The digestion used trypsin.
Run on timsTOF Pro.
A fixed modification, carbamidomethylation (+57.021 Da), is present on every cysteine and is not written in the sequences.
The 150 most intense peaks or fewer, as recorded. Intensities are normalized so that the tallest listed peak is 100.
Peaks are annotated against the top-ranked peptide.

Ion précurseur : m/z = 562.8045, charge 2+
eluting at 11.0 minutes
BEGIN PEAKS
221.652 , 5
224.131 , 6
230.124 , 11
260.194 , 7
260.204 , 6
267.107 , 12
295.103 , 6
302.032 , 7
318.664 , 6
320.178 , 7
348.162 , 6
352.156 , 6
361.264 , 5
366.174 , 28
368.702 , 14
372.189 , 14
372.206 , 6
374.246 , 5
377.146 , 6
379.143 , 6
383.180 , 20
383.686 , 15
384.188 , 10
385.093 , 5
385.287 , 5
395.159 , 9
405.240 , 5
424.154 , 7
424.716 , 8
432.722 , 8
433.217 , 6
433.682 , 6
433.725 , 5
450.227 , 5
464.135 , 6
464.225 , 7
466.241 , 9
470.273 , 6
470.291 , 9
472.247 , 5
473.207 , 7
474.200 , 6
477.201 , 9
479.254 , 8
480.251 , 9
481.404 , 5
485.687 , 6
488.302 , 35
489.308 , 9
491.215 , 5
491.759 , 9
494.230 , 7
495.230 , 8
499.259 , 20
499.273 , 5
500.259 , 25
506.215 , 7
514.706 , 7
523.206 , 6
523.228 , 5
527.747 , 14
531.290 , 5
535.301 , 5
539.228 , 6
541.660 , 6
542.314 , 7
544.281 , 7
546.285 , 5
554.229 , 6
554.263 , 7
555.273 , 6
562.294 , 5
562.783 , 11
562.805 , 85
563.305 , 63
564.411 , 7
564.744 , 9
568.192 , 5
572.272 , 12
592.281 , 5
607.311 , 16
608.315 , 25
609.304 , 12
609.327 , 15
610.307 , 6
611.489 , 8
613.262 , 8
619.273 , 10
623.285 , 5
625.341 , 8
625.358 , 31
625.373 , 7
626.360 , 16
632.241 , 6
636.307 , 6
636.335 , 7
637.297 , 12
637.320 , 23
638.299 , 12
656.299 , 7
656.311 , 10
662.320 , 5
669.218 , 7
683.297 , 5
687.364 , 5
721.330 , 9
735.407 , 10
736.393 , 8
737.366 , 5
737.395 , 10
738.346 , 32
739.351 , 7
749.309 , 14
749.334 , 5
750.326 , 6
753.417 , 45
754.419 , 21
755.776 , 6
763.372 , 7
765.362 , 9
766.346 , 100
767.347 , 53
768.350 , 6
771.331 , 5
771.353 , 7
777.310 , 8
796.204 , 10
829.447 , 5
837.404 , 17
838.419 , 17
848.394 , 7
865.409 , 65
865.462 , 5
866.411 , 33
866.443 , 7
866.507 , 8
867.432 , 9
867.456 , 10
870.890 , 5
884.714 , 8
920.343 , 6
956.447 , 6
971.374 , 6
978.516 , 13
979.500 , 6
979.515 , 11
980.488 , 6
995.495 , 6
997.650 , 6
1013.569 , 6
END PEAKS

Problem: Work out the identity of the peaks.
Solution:
  260.194 y2
  488.302 y4
  625.373 y5
  753.417 y6
  866.507 y7
  1013.569 y8
  372.189 b3
  500.259 b4
  637.320 b5
  766.346 b6
  865.409 b7
  433.217 b7^2
  978.516 b8
  470.291 y4-H2O
  735.407 y6-H2O
  736.393 y6-NH3
  368.702 y6-NH3^2
  749.309 b6-NH3
  848.394 b7-NH3
  738.346 a6
  562.805 parent^2
  348.162 internal HEV-H2O
  366.174 internal HEV
  494.230 internal QHEV
  489.308 y4 M+1
  563.305 parent^2 M+1
  739.351 a6 M+1
  754.419 y6 M+1
  767.347 b6 M+1
  768.350 b6 M+2
  866.411 b7 M+1
  979.515 b8 M+1

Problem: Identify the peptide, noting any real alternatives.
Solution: {"[Gln->pyro-Glu]-QFIQHEVIK": 0.99}

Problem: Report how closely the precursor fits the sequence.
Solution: Calculated m/z: 562.8086; error: -7.2 ppm.

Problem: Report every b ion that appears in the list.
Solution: b3, b4, b5, b6, b7 and b8.

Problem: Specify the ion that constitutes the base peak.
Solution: m/z 766.346, ion b6, the first 6 residues (QFIQHE), charge 1+.